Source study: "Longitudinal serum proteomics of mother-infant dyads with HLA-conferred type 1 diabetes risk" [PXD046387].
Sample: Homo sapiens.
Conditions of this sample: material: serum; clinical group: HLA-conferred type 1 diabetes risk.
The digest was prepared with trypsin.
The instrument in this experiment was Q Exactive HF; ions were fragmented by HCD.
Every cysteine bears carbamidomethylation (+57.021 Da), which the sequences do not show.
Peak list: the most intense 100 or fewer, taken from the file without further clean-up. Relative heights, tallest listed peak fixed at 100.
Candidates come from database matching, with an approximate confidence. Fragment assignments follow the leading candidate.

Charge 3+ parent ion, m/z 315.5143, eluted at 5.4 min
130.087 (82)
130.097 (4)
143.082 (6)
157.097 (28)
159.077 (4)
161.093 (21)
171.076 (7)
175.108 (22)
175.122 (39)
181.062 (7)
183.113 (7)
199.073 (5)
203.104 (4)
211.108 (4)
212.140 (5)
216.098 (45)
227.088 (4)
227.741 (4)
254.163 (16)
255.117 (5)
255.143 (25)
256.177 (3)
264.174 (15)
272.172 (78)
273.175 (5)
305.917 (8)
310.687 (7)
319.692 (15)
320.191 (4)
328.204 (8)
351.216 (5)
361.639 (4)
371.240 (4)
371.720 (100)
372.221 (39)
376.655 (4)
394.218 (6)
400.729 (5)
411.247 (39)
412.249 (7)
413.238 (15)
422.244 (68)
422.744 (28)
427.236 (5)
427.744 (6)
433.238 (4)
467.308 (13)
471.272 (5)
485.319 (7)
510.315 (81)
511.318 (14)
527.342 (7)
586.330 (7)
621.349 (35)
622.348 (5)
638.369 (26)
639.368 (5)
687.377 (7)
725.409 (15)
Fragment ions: y(2) +PR = 272.172, y(4) +VR = 527.342, y(4)^2 = 264.174, y(5)^2 +Q = 328.204, y(6)^2 +S = 371.720, y(7)^2 +T = 422.244, b(2) +TT = 203.104, y(2)-H2O = 254.163, y(2)-NH3 = 255.143, y(3)-NH3 = 411.247, y(4)-NH3 = 510.315, y(5)-NH3 = 638.369, y(5)-NH3^2 = 319.692, y(6)-NH3 = 725.409, y(7)-H2O^2 = 413.238, a(2) = 175.108, int. SQ = 216.098, int. VR = 256.177, int. SQVR = 471.272, y(2) 13C = 273.175, y(5)-NH3^2 13C = 320.191, y(6)^2 13C = 372.221, y(3)-NH3 13C = 412.249, y(7)^2 13C = 422.744, y(4)-NH3 13C = 511.318, y(5)-NH3 13C = 639.368
Interpretation: TTSQVRPR
Match probability: 0.99
Molecular formula: C38H69N15O13; Monoisotopic mass: 943.5199 Da; Intensity explained: 65%; Bonds covered: 5 of 7; Stretches of unproven order: V5-R6, P7-R8